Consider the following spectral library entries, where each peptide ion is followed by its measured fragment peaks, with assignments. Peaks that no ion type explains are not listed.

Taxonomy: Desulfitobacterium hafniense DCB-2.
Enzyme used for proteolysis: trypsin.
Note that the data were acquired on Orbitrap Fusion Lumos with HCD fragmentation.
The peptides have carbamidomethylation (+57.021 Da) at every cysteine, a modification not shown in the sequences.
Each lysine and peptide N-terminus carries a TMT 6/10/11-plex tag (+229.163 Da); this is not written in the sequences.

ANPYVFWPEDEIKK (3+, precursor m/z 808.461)
m/z 120.081, Int. 0.21 = F immonium
m/z 136.076, Int. 0.09 = Y immonium
m/z 159.092, Int. 0.63 = W immonium
m/z 230.171, Int. 0.87 = whole tag
m/z 233.129, Int. 0.15 = PY-CO internal
m/z 261.124, Int. 0.24 = PY internal
m/z 273.213, Int. 0.22 = a1
m/z 301.209, Int. 0.38 = b1
m/z 360.193, Int. 0.20 = PYV internal
m/z 375.168, Int. 0.12 = NPY internal
m/z 376.278, Int. 0.23 = y1
m/z 387.257, Int. 0.18 = a2
m/z 415.252, Int. 1.00 = b2
m/z 423.815, Int. 0.07 = y3++
m/z 471.174, Int. 0.07 = PEDE internal
m/z 474.236, Int. 0.05 = NPYV internal
m/z 488.336, Int. 0.23 = y4++
m/z 507.262, Int. 0.07 = PYVF internal
m/z 512.305, Int. 0.16 = b3
m/z 545.850, Int. 0.09 = y5++
m/z 647.375, Int. 0.28 = a4
m/z 658.343, Int. 0.05 = b4-NH3
m/z 658.898, Int. 0.43 = y7++
m/z 675.370, Int. 0.76 = b4
m/z 733.537, Int. 0.22 = y2
m/z 746.443, Int. 0.27 = a5
m/z 751.938, Int. 0.14 = y8++
m/z 774.438, Int. 0.82 = b5
m/z 825.473, Int. 0.06 = y9++
m/z 846.621, Int. 0.12 = y3
m/z 893.512, Int. 0.14 = a6
m/z 921.507, Int. 0.57 = b6
m/z 941.518, Int. 0.12 = PEDEIK internal
m/z 975.664, Int. 0.16 = y4
m/z 1079.591, Int. 0.10 = a7
m/z 1090.691, Int. 0.13 = y5
m/z 1107.586, Int. 0.12 = b7
m/z 1219.734, Int. 0.10 = y6
m/z 1316.787, Int. 0.72 = y7
m/z 1502.866, Int. 0.10 = y8
m/z 1649.935, Int. 0.08 = y9
Probability correct: 99%

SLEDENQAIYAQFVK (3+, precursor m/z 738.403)
m/z 101.071, Int. 0.10 = Q immonium
m/z 102.055, Int. 0.09 = E immonium
m/z 120.081, Int. 0.04 = F immonium
m/z 136.076, Int. 0.33 = Y immonium
m/z 200.104, Int. 0.13 = QA internal
m/z 207.114, Int. 0.11 = YA-CO internal
m/z 226.083, Int. 0.19 = EN-H2O internal
m/z 230.171, Int. 0.32 = whole tag
m/z 235.109, Int. 0.08 = YA internal
m/z 243.110, Int. 0.10 = NQ internal
m/z 244.094, Int. 0.05 = EN internal
m/z 245.078, Int. 0.13 = ED internal
m/z 249.161, Int. 0.07 = IY-CO internal
m/z 277.156, Int. 0.05 = IY internal
m/z 317.204, Int. 0.11 = b1
m/z 341.111, Int. 0.05 = DEN-H2O internal
m/z 359.122, Int. 0.05 = DEN internal
m/z 363.168, Int. 0.09 = YAQ internal
m/z 376.278, Int. 0.83 = y1
m/z 402.294, Int. 0.06 = a2
m/z 430.289, Int. 0.30 = b2
m/z 475.347, Int. 0.75 = y2
m/z 531.337, Int. 0.06 = a3
m/z 559.332, Int. 0.59 = b3
m/z 622.416, Int. 0.63 = y3
m/z 656.349, Int. 0.12 = b4-H2O
m/z 674.360, Int. 1.00 = b4
m/z 732.464, Int. 0.05 = y4-H2O
m/z 733.450, Int. 0.17 = y4-NH3
m/z 750.475, Int. 0.31 = y4
m/z 775.408, Int. 0.11 = a5
m/z 785.392, Int. 0.07 = b5-H2O
m/z 803.403, Int. 0.79 = b5
m/z 821.513, Int. 0.31 = y5
m/z 889.451, Int. 0.07 = a6
m/z 899.435, Int. 0.04 = b6-H2O
m/z 917.446, Int. 0.49 = b6
m/z 984.577, Int. 0.30 = y6
m/z 1017.510, Int. 0.12 = a7
m/z 1028.482, Int. 0.04 = b7-NH3
m/z 1045.505, Int. 0.41 = b7
m/z 1088.547, Int. 0.07 = a8
m/z 1097.661, Int. 0.06 = y7
m/z 1099.519, Int. 0.08 = b8-NH3
m/z 1116.542, Int. 0.53 = b8
m/z 1229.627, Int. 0.13 = b9
Probability correct: 99%

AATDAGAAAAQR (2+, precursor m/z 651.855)
m/z 101.071, Int. 0.06 = Q immonium
m/z 143.082, Int. 0.06 = AA internal
m/z 158.093, Int. 0.09 = y1-NH3
m/z 175.119, Int. 0.51 = y1
m/z 200.103, Int. 0.18 = AQ internal
m/z 230.171, Int. 0.58 = whole tag
m/z 271.141, Int. 0.08 = AAQ internal
m/z 273.213, Int. 0.22 = a1
m/z 286.151, Int. 0.17 = y2-NH3
m/z 301.209, Int. 0.28 = b1
m/z 357.190, Int. 0.08 = y3-NH3
m/z 372.246, Int. 0.18 = b2
m/z 588.321, Int. 0.50 = b4
m/z 644.348, Int. 0.07 = y7
m/z 659.357, Int. 0.16 = b5
m/z 698.364, Int. 0.10 = b6-H2O
m/z 715.386, Int. 1.00 = y8
m/z 716.381, Int. 0.41 = b6
m/z 787.417, Int. 0.37 = b7
m/z 830.412, Int. 0.10 = y9
m/z 858.454, Int. 0.36 = b8
m/z 929.490, Int. 0.23 = b9
m/z 931.462, Int. 0.21 = y10
m/z 1000.529, Int. 0.21 = b10
m/z 1002.498, Int. 0.38 = y11
Probability correct: 99%